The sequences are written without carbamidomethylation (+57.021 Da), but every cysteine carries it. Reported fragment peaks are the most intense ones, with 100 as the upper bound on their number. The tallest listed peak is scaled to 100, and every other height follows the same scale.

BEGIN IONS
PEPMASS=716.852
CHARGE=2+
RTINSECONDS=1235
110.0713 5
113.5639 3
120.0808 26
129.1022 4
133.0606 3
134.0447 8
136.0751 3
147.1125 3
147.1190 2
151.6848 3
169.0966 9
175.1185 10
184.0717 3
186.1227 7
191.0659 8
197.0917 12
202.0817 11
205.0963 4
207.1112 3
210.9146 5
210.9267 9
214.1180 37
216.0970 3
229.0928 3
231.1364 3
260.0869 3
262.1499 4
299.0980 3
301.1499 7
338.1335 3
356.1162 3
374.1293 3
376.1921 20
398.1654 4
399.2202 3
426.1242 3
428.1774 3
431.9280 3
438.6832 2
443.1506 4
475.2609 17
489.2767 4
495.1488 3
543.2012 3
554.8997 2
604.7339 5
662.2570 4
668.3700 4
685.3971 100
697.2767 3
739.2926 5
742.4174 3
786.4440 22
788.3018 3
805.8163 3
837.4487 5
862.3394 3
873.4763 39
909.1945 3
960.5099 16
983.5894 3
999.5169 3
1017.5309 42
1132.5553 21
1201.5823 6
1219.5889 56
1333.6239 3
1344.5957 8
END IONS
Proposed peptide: VNSDGSSTPIVNSR 0.99
Mods: none
Intensity explained: 71%
Bonds covered: 12 of 13
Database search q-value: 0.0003
Measured neutral mass: 1431.689 Da
Peak annotations:
y1 175.1185
y2 262.1499
y3 376.1921
y4 475.2609
y6 685.3971
y7 786.4440
y8 873.4763
y9 960.5099
y10 1017.5309
y11 1132.5553
y12 1219.5889
y13 1333.6239
b2 214.1180
b3 301.1499
y6-NH3 668.3700
y10-H2O 999.5169
y12-H2O 1201.5823
b2-NH3 197.0917
b4-H2O 398.1654
b6-NH3 543.2012
a2 186.1227
NS-H2O internal 184.0717
NS internal 202.0817
SDG internal 260.0869
NSDG internal 374.1293
STPI internal 399.2202

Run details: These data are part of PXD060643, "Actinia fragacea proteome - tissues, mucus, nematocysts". The sample originates from Actinia fragacea. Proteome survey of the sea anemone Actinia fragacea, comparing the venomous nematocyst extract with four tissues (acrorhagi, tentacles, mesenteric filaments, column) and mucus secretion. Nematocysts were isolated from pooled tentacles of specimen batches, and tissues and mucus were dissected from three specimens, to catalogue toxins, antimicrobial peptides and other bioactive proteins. Recorded for this sample: material: nematocysts; extract: SDT buffer protein extract, trypsin digest. Protease used: trypsin. Instrument for these spectra: Q Exactive HF.